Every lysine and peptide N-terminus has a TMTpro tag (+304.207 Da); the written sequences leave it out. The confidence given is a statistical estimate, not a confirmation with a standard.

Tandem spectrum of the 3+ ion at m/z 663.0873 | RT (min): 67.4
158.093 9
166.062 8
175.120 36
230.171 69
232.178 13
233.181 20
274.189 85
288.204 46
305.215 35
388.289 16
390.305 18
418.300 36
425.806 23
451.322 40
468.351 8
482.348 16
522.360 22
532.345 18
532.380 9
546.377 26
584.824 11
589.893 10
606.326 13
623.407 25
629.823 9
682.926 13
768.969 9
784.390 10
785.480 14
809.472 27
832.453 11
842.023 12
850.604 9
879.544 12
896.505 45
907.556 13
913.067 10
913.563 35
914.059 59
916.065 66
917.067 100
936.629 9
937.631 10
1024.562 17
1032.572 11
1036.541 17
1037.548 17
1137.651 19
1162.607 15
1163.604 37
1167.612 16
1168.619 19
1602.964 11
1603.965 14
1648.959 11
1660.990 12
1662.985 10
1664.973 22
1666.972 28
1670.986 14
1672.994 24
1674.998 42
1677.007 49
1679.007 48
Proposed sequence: LKLQSGETAK
Confidence: 99%
PTMs: only the fixed ones
Theoretical neutral mass: 1986.2295 Da
Explained intensity: 26%
Bonds covered: 8 of 9
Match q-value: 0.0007
Neutral mass: 1986.240 Da
Interpreted peaks:
158.093 9 none
166.062 8 none
175.120 36 none
230.171 69 none
232.178 13 none
233.181 20 none
274.189 85 none
288.204 46 none
305.215 35 tag ion
388.289 16 none
390.305 18 a(1)
418.300 36 b(1)
425.806 23 b(2)++
451.322 40 y(1)
468.351 8 none
482.348 16 b(3)++
522.360 22 y(2)
532.345 18 none
532.380 9 none
546.377 26 b(4)++
584.824 11 none
589.893 10 b(5)++
606.326 13 none
623.407 25 y(3)
629.823 9 none
682.926 13 b(7)++
768.969 9 b(9)++
784.390 10 none
785.480 14 y(9)++
809.472 27 y(5)
832.453 11 none
842.023 12 none
850.604 9 b(2)
879.544 12 none
896.505 45 y(6)
907.556 13 none
913.067 10 none
913.563 35 none
914.059 59 none
916.065 66 none
917.067 100 none
936.629 9 none
937.631 10 none
1024.562 17 y(7)
1032.572 11 none
1036.541 17 none
1037.548 17 none
1137.651 19 y(8)
1162.607 15 none
1163.604 37 none
1167.612 16 none
1168.619 19 none
1602.964 11 none
1603.965 14 none
1648.959 11 none
1660.990 12 none
1662.985 10 none
1664.973 22 none
1666.972 28 none
1670.986 14 none
1672.994 24 none
1674.998 42 none
1677.007 49 none
1679.007 48 none

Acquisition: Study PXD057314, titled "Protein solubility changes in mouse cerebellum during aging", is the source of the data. Source organism: Mus musculus. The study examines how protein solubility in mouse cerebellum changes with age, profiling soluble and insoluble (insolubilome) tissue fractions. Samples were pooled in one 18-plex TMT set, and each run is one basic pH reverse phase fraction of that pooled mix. Conditions of this sample: run type: fraction series; material: cerebellum; fraction: 30. Protein digestion was performed with trypsin. Fragment spectra were generated by HCD and measured on Orbitrap Exploris 480.